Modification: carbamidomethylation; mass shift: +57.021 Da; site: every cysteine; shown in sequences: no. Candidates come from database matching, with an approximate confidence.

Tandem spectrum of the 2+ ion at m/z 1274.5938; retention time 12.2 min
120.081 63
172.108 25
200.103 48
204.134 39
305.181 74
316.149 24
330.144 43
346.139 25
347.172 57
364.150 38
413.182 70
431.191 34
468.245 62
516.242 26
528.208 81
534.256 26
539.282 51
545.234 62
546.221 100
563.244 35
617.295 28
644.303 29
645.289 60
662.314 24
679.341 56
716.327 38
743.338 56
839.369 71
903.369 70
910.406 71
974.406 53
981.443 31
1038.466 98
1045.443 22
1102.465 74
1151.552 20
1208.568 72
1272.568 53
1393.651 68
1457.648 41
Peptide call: QAFTDVATGSLGQGLGAACGM[+15.9949]AYTGK
Reliability: 99%
Calculated monoisotopic mass: 2547.1734 Da
Mass error: -0.1 ppm
Share of listed intensity explained: 89%
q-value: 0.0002
Measured neutral mass: 2547.173 Da
Residues the ladder does not order: Q1-A2, T4-D5, A7-L11, G12-Q13, G14-L15, G20-M21, G25-K26
Assignments:
120.081	imm. F
172.108	a2
200.103	b2
204.134	y2
305.181	y3
316.149	internal-TDV
330.144	b3-NH3
346.139	internal-FTD-H2O
347.172	b3
364.150	internal-FTD
431.191	b4-NH3
468.245	y4
539.282	y5
545.234	b5-H2O
546.221	b5-NH3
563.244	b5
644.303	b6-H2O
645.289	b6-NH3
662.314	b6
679.341	y7-CH4SO
716.327	b7-NH3
743.338	y7
839.369	y8-CH4SO
903.369	y8
910.406	y9-CH4SO
974.406	y9
981.443	y10-CH4SO
1038.466	y11-CH4SO
1045.443	y10
1102.465	y11
1151.552	y12-CH4SO
1208.568	y13-CH4SO
1272.568	y13
1393.651	y15-CH4SO
1457.648	y15

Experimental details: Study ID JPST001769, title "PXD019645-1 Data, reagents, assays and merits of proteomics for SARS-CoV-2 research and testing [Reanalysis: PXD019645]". Peptides were generated by digestion with trypsin. Acquired on Orbitrap Fusion Lumos.